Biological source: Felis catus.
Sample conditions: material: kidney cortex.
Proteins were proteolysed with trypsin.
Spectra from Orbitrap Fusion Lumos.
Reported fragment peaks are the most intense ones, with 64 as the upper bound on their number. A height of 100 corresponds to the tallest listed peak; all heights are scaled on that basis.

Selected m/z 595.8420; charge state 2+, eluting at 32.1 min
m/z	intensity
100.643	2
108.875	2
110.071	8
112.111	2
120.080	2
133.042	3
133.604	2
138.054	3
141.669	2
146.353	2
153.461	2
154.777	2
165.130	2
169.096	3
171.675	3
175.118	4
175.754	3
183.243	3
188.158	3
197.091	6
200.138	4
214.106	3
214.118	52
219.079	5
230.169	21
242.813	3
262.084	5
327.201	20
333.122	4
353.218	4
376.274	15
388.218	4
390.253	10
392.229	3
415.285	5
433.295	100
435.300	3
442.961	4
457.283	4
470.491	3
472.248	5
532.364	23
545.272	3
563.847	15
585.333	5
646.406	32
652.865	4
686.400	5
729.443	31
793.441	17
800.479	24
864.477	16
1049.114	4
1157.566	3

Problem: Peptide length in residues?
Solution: A total of 9 residues.

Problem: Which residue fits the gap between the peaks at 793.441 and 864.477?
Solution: The peaks are 71.036 apart, matching alanine (A) with residue mass 71.037.

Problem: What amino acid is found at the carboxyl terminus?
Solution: Lysine (K)

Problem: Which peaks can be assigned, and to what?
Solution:
| m/z | ion |
|---|---|
| 376.274 | y1 |
| 433.295 | y2 |
| 532.364 | y3 |
| 646.406 | y4 |
| 793.441 | y5 |
| 864.477 | y6 |
| 214.118 | b2 |
| 327.201 | b3 |
| 545.272 | b5 |
| 415.285 | y2-H2O |
| 729.443 | y5-CH4SO |
| 800.479 | y6-CH4SO |
| 197.091 | b2-NH3 |
| 219.079 | int(AM[Oxidation]) |
| 262.084 | int(M[Oxidation]N) |
| 333.122 | int(AM[Oxidation]N) |
| 230.169 | tag ion |

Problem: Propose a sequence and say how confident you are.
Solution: VNLAM[Oxidation]NVGK[TMT6plex]
Conf.: 99%

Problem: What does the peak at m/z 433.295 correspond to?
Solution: The peak at m/z 433.295 is the ion y2, which here means the last 2 residues (GK), charge 1+.

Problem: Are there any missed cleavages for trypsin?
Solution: No, none.

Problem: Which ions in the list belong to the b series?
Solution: b2, b3 and b5.